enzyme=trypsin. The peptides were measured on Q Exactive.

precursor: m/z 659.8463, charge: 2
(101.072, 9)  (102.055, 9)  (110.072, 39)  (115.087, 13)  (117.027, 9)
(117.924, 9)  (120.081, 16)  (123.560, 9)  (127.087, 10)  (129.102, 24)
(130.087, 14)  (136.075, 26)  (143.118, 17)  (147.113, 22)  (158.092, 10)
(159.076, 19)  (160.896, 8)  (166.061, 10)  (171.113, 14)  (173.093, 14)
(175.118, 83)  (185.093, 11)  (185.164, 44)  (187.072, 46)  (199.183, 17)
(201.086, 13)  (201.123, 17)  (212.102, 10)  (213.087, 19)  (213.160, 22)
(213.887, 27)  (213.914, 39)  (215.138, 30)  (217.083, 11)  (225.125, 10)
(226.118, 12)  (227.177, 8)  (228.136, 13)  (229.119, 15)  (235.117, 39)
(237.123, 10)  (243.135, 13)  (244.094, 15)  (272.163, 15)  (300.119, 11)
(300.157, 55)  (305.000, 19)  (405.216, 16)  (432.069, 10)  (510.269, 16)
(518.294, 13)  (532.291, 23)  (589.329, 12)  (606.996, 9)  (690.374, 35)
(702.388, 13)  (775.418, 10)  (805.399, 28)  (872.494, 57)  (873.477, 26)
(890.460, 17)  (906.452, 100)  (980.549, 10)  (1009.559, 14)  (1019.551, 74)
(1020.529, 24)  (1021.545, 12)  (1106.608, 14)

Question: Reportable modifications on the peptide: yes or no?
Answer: No.

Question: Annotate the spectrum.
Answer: 175.118 y1 +R | 405.216 y3 +TE | 518.294 y4 +I | 589.329 y5 +A | 690.374 y6 +T | 805.399 y7 +D | 906.452 y8 +T | 1019.551 y9 +I | 510.269 y9++ | 187.072 b2 +DA | 300.157 b3 +I | 158.092 y1-NH3 | 159.076 a2 | 272.163 a3 | 102.055 imm E

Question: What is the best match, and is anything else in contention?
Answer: DAIITDTAITER, probability 99%